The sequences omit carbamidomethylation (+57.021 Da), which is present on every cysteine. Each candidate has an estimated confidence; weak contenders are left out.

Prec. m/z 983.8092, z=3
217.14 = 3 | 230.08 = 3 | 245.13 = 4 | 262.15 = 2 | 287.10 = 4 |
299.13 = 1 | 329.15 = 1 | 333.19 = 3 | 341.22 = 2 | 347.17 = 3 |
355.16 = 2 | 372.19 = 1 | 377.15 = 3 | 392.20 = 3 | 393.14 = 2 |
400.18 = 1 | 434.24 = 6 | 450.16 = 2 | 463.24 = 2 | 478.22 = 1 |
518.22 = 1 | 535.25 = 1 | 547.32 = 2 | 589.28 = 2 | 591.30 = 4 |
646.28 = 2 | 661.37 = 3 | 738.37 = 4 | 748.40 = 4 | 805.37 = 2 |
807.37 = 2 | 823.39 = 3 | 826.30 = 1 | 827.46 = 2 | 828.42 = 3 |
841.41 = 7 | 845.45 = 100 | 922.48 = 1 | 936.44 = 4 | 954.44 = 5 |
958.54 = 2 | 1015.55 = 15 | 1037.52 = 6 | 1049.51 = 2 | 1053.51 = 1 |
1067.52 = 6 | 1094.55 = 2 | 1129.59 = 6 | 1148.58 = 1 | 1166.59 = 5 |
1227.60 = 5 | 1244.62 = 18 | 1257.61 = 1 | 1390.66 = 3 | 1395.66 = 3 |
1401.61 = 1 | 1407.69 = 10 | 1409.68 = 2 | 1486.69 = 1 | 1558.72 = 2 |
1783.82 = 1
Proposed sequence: LMFAQFSELVNDFYN(+0.98)NGLPSNLTASR (confidence 0.65); alternatively LMFAQFSELVNDFYNN(+0.98)GLPSNLTASR (confidence 0.35)
Positional isomers that this scan does not fully resolve.
Observed mass: 2948.406 Da
Ion assignments, taking the likeliest candidate:
217.14 = 3 = a2 | 230.08 = 3 = internal ND | 245.13 = 4 = b2 | 262.15 = 2 = y2 | 287.10 = 4 = internal N(+0.98)NG |
299.13 = 1 = internal PSN | 329.15 = 1 = internal VND | 333.19 = 3 = y3 | 341.22 = 2 = ? | 347.17 = 3 = internal FAQ |
355.16 = 2 = ? | 372.19 = 1 = ? | 377.15 = 3 = internal NDF | 392.20 = 3 = b3 | 393.14 = 2 = internal YN(+0.98)N |
400.18 = 1 = internal N(+0.98)NGL | 434.24 = 6 = y4 | 450.16 = 2 = internal YN(+0.98)NG | 463.24 = 2 = b4 | 478.22 = 1 = internal MFAQ |
518.22 = 1 = ? | 535.25 = 1 = ? | 547.32 = 2 = y5 | 589.28 = 2 = ? | 591.30 = 4 = b5 |
646.28 = 2 = ? | 661.37 = 3 = y6 | 738.37 = 4 = b6 | 748.40 = 4 = y7 | 805.37 = 2 = ? |
807.37 = 2 = ? | 823.39 = 3 = ? | 826.30 = 1 = ? | 827.46 = 2 = ? | 828.42 = 3 = y8-NH3 |
841.41 = 7 = ? | 845.45 = 100 = y8 | 922.48 = 1 = ? | 936.44 = 4 = b8-H2O | 954.44 = 5 = b8 |
958.54 = 2 = y9 | 1015.55 = 15 = y10 | 1037.52 = 6 = ? | 1049.51 = 2 = b9-H2O | 1053.51 = 1 = ? |
1067.52 = 6 = b9 | 1094.55 = 2 = ? | 1129.59 = 6 = y11 | 1148.58 = 1 = b10-H2O | 1166.59 = 5 = b10 |
1227.60 = 5 = y12-NH3 | 1244.62 = 18 = y12 | 1257.61 = 1 = ? | 1390.66 = 3 = y13-NH3 | 1395.66 = 3 = b12 |
1401.61 = 1 = ? | 1407.69 = 10 = y13 | 1409.68 = 2 = ? | 1486.69 = 1 = ? | 1558.72 = 2 = ? |
1783.82 = 1 = y16

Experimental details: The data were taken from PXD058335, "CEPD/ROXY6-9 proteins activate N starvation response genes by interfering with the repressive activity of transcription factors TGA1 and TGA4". The specimen is from Arabidopsis thaliana. The proteins underwent trypsin digestion. Spectrometer: Q Exactive HF. Note that fragments of known charge are reported as if singly charged.